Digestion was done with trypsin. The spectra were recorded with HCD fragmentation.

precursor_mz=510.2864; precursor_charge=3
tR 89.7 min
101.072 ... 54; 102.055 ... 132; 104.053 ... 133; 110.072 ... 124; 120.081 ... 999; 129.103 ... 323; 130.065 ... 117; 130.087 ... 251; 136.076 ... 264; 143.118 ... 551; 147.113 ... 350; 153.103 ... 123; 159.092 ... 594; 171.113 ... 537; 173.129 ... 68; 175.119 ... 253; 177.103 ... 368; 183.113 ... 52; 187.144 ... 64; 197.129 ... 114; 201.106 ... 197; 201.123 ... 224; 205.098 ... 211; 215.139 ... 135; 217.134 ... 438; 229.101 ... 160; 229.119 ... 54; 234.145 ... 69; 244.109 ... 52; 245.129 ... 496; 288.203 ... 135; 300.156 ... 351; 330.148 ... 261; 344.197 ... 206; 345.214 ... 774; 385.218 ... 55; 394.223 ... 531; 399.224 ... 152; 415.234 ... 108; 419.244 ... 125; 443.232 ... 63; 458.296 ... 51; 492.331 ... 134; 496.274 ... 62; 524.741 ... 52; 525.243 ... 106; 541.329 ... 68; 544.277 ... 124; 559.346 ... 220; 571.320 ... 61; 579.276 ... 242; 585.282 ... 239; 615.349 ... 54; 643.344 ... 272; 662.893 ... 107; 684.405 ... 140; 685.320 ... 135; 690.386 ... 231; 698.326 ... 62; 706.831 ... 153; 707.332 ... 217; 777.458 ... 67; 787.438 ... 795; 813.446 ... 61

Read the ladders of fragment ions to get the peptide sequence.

From precursor m/z 510.2864 and charge 3+, the neutral mass comes to 1527.837 Da.

Starting from water plus a proton (19.018), the y series reads from the C-terminus:
y1 147.113: +128.095 = K
y3 345.214: +198.101 = a gap that may be P + T (this step gives no order)
y4 458.296: +113.082 = L/I
y5 559.346: +101.050 = T
y6 690.386: +131.040 = M
y7 787.438: +97.052 = P
Taking the last y ion from MH+ leaves 741.41 = an open gap

We read the b series from the N-terminus, starting from a proton (1.007):
b2 171.113: +170.106 = a gap that may be A + V, or G + L/I (this step gives no order)
b3 300.156: +129.043 = E
b4 399.224: +99.068 = V
b5 496.274: +97.050 = P
b6 643.344: +147.070 = F

From b 643.344, y 787.438 and the neutral mass: 99.07 = V

Together the steps give [170.106 Da]EVPFVPMTL[198.101 Da]K, with each open stretch written as its mass. L = Leu or Ile.

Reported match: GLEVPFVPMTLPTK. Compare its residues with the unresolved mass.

Gap 170.106 -> GL (170.106)
Gap 198.101 -> PT (198.100)
The whole peptide comes to 1527.837 Da, against 1527.837 measured.

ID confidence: very high, 99%
Ions assigned:
- immonium E, 102.055
- immonium M, 104.053
- immonium F, 120.081
- y1-H2O, 129.103
- y1-NH3, 130.087
- a2, 143.118
- y1, 147.113
- b2-H2O, 153.103
- b2, 171.113
- internal TL-CO, 187.144
- internal VP, 197.129
- internal PM-CO, 201.106
- internal EV-CO, 201.123
- internal TL, 215.139
- internal PF-CO, 217.134
- internal PM, 229.101
- internal EV, 229.119
- internal PF, 245.129
- b3, 300.156
- internal PMT, 330.148
- internal VPF, 344.197
- y3, 345.214
- y7-H2O²⁺, 385.218
- y7²⁺, 394.223
- b4, 399.224
- internal PMTL, 443.232
- y4, 458.296
- b5, 496.274
- y5, 559.346
- y11²⁺, 615.349
- b6, 643.344
- y6, 690.386
- y7, 787.438